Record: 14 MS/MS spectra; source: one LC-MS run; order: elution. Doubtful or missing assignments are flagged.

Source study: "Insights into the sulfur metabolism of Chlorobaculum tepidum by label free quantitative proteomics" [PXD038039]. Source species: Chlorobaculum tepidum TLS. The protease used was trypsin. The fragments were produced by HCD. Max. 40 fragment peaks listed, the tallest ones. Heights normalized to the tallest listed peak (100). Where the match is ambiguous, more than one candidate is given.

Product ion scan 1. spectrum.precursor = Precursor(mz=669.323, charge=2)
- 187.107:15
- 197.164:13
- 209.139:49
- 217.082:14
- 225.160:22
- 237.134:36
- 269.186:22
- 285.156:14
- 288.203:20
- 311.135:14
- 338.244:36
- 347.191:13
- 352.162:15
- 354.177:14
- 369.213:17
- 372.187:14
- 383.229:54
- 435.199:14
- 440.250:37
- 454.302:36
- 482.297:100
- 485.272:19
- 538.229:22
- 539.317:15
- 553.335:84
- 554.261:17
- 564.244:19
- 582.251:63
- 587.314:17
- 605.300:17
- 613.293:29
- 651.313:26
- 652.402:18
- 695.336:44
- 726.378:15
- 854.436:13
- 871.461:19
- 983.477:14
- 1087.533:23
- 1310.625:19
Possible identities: {"SVDTGNIITM(+15.99)DR": 0.90}
Chemical formula: C53H92N16O22S
Peak labels:
m/z 187.107: b2
m/z 538.229: y4
m/z 587.314: y5-CH4SO
m/z 651.313: y5
m/z 871.461: y8-CH4SO
m/z 1087.533: y10-CH4SO
Likely interfering peptide: HVDTEIPTEEQIHEAEK (3+), giving b2 237.134, y3 347.191, b3 352.162, b5 582.251, y5 613.293, b6 695.336, y6 726.378, y7 854.436, y8 983.477, y11 1310.625

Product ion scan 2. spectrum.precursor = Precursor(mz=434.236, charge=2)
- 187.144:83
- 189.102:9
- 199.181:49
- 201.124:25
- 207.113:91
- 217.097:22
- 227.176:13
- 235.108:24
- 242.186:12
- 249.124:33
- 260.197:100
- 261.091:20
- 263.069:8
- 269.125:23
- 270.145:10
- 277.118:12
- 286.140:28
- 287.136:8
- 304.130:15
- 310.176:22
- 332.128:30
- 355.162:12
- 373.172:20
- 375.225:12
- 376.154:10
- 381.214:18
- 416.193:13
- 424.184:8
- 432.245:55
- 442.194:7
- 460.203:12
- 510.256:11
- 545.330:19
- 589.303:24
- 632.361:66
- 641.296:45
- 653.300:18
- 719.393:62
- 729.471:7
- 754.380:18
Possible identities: {"LLMEAYK": 0.95}
Chemical formula: C40H66N8O11S
Peak labels:
m/z 199.181: a2
m/z 227.176: b2
m/z 310.176: y2
m/z 381.214: y3
m/z 510.256: y4
m/z 641.296: y5
m/z 754.380: y6
Likely interfering peptide: FSSIGDLK (2+), giving b2 235.108, y2 260.197, y3 375.225, y4 432.245, y5 545.330, y6 632.361, y7 719.393

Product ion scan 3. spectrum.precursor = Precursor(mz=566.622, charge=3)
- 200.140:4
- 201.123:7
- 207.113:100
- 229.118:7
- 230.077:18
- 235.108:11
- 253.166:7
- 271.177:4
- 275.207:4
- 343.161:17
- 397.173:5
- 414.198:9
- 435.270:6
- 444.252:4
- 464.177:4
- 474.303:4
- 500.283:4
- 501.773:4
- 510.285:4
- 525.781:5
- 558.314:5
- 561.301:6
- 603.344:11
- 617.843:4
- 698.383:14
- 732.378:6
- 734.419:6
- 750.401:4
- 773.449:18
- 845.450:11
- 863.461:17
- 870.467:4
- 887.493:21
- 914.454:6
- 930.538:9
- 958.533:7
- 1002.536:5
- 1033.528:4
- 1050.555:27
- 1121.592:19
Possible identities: {"SFNDLAYNGLEQAKK": 0.99}
Chemical formula: C75H116N20O25
Peak labels:
m/z 200.140: int AK
m/z 201.123: int DL-CO
m/z 207.113: a2
m/z 229.118: int DL
m/z 230.077: int ND
m/z 235.108: b2
m/z 275.207: y2
m/z 343.161: int NDL
m/z 414.198: int NDLA
m/z 444.252: y8++
m/z 464.177: b4
m/z 474.303: y4
m/z 525.781: y9++
m/z 561.301: y10++
m/z 603.344: y5
m/z 617.843: y11++
m/z 732.378: y13++
m/z 773.449: y7
m/z 870.467: y8-NH3
m/z 887.493: y8
m/z 1033.528: y9-NH3
m/z 1050.555: y9
m/z 1121.592: y10

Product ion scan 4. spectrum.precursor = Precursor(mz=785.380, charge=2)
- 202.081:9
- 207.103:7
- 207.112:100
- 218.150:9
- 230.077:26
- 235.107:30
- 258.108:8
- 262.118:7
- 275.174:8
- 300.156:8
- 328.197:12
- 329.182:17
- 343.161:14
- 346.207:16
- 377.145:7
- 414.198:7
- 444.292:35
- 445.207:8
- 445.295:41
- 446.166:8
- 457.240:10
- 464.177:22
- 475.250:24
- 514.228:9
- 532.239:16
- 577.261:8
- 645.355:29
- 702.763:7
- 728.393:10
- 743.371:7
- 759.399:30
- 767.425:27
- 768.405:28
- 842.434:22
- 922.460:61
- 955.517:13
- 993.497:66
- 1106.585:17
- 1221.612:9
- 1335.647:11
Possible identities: {"SFNDLAYNGLEQAK": 0.99}
Chemical formula: C69H104N18O24
Peak labels:
m/z 202.081: int ND-CO
m/z 207.112: a2
m/z 218.150: y2
m/z 230.077: int ND
m/z 235.107: b2
m/z 258.108: int EQ
m/z 262.118: int FN
m/z 300.156: int DLA
m/z 328.197: y3-H2O
m/z 329.182: y3-NH3
m/z 343.161: int NDL
m/z 346.207: y3
m/z 377.145: int FND
m/z 414.198: int NDLA
m/z 446.166: b4-H2O
m/z 457.240: y4-H2O
m/z 464.177: b4
m/z 475.250: y4
m/z 577.261: b5
m/z 645.355: y6
m/z 759.399: y7
m/z 922.460: y8
m/z 993.497: y9
m/z 1106.585: y10
m/z 1221.612: y11
m/z 1335.647: y12

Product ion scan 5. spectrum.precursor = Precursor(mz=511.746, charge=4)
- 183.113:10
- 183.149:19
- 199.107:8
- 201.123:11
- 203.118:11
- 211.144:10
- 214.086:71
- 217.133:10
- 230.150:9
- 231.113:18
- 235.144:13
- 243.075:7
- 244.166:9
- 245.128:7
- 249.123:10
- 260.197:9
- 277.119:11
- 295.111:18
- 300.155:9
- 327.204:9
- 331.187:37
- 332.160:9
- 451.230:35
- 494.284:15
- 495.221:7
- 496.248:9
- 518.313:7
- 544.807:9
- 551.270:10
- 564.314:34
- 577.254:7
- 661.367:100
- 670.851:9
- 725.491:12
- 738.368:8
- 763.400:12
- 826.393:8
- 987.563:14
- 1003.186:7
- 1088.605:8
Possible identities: {"FM(+15.99)VYM(+15.99)HDTPTKPLFER": 0.90}
Chemical formula: C93H138N22O26S2
Peak labels:
m/z 183.149: int PL-CO
m/z 199.107: int TP
m/z 211.144: int PL
m/z 230.150: int TK
m/z 231.113: b2-CH4SO
m/z 249.123: int FE-CO
m/z 277.119: int FE
m/z 295.111: b2
m/z 300.155: int TPT
m/z 327.204: int PTK
m/z 331.187: y5++
m/z 451.230: y3
m/z 494.284: y8++
m/z 544.807: y9++
m/z 564.314: y4
m/z 661.367: y5
m/z 670.851: y11++
m/z 987.563: y8
m/z 1088.605: y9

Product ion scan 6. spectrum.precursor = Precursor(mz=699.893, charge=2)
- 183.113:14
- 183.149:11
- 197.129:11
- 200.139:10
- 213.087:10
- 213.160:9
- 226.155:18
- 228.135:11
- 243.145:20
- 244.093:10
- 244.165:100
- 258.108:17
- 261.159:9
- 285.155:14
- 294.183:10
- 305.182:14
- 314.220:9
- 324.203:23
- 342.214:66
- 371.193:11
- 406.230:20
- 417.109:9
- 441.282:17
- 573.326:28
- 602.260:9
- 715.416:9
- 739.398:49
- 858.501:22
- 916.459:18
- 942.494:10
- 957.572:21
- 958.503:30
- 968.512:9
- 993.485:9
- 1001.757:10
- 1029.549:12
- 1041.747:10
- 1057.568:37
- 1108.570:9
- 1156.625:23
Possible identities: {"GGKVVDQMVGALPK": 0.90}
Chemical formula: C61H107N17O18S
Peak labels:
m/z 226.155: y2-H2O
m/z 228.135: int VGA
m/z 243.145: b3
m/z 244.093: int DQ
m/z 244.165: y2
m/z 314.220: a4
m/z 324.203: b4-H2O
m/z 342.214: b4
m/z 441.282: b5
m/z 715.416: y7
m/z 958.503: y9
m/z 1057.568: y10

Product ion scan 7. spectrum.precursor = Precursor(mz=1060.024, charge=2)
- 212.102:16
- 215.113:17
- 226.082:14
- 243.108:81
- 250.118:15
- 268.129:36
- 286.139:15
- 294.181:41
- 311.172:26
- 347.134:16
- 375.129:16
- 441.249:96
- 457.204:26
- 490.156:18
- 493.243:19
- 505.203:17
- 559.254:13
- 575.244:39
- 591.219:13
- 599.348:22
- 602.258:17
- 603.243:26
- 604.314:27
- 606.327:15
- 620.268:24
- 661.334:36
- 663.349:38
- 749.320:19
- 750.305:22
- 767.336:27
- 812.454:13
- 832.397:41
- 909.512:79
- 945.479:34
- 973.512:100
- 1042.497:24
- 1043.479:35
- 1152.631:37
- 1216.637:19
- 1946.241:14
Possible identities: {"NGAFDPSTIGSVPNVGLM(+15.99)AQK": 0.90}
Chemical formula: C91H147N25O31S
Peak labels:
m/z 215.113: a3
m/z 226.082: b3-NH3
m/z 243.108: b3
m/z 268.129: int PST-H2O
m/z 286.139: int PST
m/z 311.172: int VPN
m/z 493.243: y4
m/z 505.203: b5
m/z 599.348: y6-CH4SO
m/z 602.258: b6
m/z 606.327: y5
m/z 663.349: y6
m/z 909.512: y9-CH4SO
m/z 973.512: y9
m/z 1152.631: y12-CH4SO
m/z 1216.637: y12

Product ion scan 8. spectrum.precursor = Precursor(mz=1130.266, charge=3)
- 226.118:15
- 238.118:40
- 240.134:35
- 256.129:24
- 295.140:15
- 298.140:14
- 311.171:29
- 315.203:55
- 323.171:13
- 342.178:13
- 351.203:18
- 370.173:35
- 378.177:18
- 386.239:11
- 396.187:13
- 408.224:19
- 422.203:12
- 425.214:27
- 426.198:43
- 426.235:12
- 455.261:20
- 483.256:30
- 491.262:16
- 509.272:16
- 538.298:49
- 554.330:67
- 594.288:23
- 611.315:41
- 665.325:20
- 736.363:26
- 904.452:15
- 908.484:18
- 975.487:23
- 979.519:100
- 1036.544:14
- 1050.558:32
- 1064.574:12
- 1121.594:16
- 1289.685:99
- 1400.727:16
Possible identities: {"SAPASLPVNNLPQSLPTGNIQPAAAPAEQPAAPAK": 0.90}
Chemical formula: C149H242N42O48
Peak labels:
m/z 226.118: int PQ
m/z 238.118: b3-H2O
m/z 240.134: int APA
m/z 256.129: b3
m/z 298.140: int PAE
m/z 311.171: int PVN
m/z 315.203: y3
m/z 342.178: int NNL
m/z 370.173: int PTGN
m/z 386.239: y4
m/z 396.187: b5-H2O
m/z 408.224: int PAAAP
m/z 425.214: int PVNN
m/z 426.198: int PAEQ
m/z 426.235: int LPQS
m/z 483.256: int PTGNI
m/z 509.272: b6-H2O
m/z 538.298: int PVNNL
m/z 554.330: y6
m/z 594.288: int PAEQPA
m/z 611.315: int PTGNIQ
m/z 979.519: y10
m/z 1050.558: y11
m/z 1064.574: b11
m/z 1121.594: y12
m/z 1289.685: b13
m/z 1400.727: y15-NH3

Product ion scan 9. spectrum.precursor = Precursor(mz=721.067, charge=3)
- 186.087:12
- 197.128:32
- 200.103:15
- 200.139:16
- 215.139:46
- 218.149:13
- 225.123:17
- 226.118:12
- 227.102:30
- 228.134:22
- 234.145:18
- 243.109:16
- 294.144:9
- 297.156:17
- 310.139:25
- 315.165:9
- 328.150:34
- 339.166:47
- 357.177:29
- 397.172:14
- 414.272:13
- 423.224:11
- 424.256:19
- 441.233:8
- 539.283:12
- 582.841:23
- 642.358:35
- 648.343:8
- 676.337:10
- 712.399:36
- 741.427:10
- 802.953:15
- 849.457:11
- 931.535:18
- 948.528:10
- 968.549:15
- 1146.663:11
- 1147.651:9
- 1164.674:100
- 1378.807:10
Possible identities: {"ELNLSPETLPVNLVHSAISK": 0.90}
Chemical formula: C96H161N25O31
Peak labels:
m/z 197.128: int PV
m/z 200.139: int LN-CO
m/z 215.139: a2
m/z 225.123: b2-H2O
m/z 227.102: int PE
m/z 228.134: int LN
m/z 234.145: y2
m/z 297.156: int NLS-H2O
m/z 310.139: int PET-H2O
m/z 315.165: int NLS
m/z 328.150: int PET
m/z 339.166: b3-H2O
m/z 357.177: b3
m/z 424.256: int LPVN
m/z 441.233: int PETL
m/z 539.283: b5-H2O
m/z 582.841: y11++
m/z 642.358: y6
m/z 741.427: y7
m/z 802.953: y15++
m/z 968.549: y9
m/z 1146.663: y11-H2O
m/z 1147.651: y11-NH3
m/z 1164.674: y11
m/z 1378.807: y13
Likely interfering peptide: ANGVNPVEHVVALDGLSM(+15.99)IVHPSNPVAK (4+), giving b2 186.087, y2 218.149, b3 243.109, y4 414.272, y7 712.399, y8 849.457, y9 948.528

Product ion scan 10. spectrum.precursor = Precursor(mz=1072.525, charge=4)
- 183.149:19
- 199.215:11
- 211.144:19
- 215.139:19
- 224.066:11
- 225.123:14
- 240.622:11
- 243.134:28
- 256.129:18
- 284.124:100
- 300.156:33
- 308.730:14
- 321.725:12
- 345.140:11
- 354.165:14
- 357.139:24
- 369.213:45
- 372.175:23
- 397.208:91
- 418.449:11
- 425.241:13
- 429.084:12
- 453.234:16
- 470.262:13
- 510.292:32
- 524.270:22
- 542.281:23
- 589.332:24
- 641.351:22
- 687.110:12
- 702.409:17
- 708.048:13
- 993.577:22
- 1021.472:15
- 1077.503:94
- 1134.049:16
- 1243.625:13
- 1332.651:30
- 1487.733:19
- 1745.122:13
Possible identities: {"EIEVAVLGNSDPLASEPGEIIPGSDFYSYEDKYIKNEAK": 0.90}
Chemical formula: C192H292N44O67
Peak labels:
m/z 215.139: a2
m/z 225.123: b2-H2O
m/z 243.134: b2
m/z 284.124: int EPG
m/z 300.156: int EVA
m/z 354.165: b3-H2O
m/z 357.139: int PGSD
m/z 369.213: int PLAS
m/z 372.175: b3
m/z 397.208: int DPLA
m/z 453.234: b4-H2O
m/z 510.292: int PGEII
m/z 524.270: b5-H2O
m/z 542.281: b5
m/z 589.332: y5
m/z 641.351: b6
m/z 702.409: y6
m/z 993.577: y8
m/z 1077.503: y18++
m/z 1134.049: y19++
m/z 1487.733: y12

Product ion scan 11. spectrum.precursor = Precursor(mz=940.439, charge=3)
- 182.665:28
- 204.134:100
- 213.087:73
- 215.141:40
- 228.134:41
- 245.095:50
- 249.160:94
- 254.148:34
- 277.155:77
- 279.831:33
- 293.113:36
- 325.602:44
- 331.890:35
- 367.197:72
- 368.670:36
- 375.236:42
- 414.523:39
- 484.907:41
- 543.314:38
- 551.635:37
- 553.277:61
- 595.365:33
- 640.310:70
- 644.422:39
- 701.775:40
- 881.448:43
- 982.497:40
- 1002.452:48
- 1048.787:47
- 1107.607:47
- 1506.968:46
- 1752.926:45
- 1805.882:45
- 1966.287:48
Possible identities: {"LYVPM(+15.99)SFDQVYGYEETGLASWYGK": 0.90}
Chemical formula: C132H183N27O40S
Peak labels:
m/z 204.134: y2
m/z 249.160: a2
m/z 277.155: b2
m/z 367.197: y3
m/z 553.277: y4
m/z 640.310: y5
m/z 881.448: y8
m/z 982.497: y9

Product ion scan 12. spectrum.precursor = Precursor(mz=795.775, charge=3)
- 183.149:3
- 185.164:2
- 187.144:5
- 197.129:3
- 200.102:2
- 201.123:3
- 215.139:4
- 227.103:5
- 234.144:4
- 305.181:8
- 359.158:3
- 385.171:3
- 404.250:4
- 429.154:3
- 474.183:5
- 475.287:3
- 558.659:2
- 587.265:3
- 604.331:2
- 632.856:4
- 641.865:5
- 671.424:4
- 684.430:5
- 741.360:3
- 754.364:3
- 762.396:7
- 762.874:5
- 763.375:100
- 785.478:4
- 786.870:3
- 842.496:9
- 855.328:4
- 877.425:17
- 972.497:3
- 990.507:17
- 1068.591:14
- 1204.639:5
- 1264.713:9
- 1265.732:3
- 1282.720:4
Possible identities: {"KIIESITGPEITIIDSAEAVASK": 0.99}
Chemical formula: C105H181N25O37
Peak labels:
m/z 187.144: int IT-CO
m/z 197.129: int IT-H2O
m/z 201.123: int SI
m/z 215.139: int IT
m/z 227.103: int PE
m/z 234.144: y2
m/z 305.181: y3
m/z 359.158: int SAEA
m/z 385.171: int TGPE
m/z 404.250: y4
m/z 475.287: y5
m/z 604.331: y6
m/z 632.856: b12-H2O++
m/z 641.865: b12++
m/z 684.430: b6
m/z 762.396: y8
m/z 785.478: b7
m/z 842.496: b8
m/z 877.425: y9
m/z 972.497: y10-H2O
m/z 990.507: y10
m/z 1068.591: b10
m/z 1204.639: y12
m/z 1264.713: b12-H2O
m/z 1282.720: b12

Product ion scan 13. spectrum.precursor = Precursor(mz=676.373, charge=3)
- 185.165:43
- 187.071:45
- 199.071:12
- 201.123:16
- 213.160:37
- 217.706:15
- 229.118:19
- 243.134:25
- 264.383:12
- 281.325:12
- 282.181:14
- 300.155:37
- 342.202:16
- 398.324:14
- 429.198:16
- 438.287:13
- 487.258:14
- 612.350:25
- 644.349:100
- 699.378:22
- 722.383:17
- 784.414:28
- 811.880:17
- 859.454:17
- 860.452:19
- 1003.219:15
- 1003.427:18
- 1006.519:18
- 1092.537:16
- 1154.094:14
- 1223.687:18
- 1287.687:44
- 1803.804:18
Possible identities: {"DALEVLVPAIFHAFPM(+15.99)LK": 0.90}
Chemical formula: C97H151N21O24S
Peak labels:
m/z 185.165: int VL-CO
m/z 187.071: b2
m/z 201.123: int EV-CO
m/z 213.160: int VL
m/z 229.118: int EV
m/z 243.134: int LE
m/z 282.181: int PAI
m/z 300.155: b3
m/z 342.202: int LEV
m/z 429.198: b4
m/z 487.258: y4-NH3
m/z 612.350: y11-CH4SO++
m/z 644.349: y11++
m/z 722.383: y6
m/z 859.454: y7
m/z 1006.519: y8
m/z 1223.687: y11-CH4SO
m/z 1287.687: y11

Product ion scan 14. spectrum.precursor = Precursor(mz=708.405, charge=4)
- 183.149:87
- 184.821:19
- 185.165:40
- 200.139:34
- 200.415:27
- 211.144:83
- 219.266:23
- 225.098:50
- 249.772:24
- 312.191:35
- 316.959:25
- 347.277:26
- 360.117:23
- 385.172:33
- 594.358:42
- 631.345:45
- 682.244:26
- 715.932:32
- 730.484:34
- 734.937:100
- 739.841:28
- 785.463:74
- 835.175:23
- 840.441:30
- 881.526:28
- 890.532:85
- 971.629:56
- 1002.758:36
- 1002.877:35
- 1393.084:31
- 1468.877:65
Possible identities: {"AGLELFLGSYPITPASEILQTLAGLKK": 0.60, "something else": 0.40}
Peak labels:
m/z 312.191: int PIT
m/z 385.172: int PASE
m/z 631.345: b6
m/z 730.484: y7
m/z 734.937: y14++
m/z 785.463: y15++
m/z 881.526: y17-H2O++
m/z 890.532: y17++
m/z 971.629: y9
m/z 1468.877: y14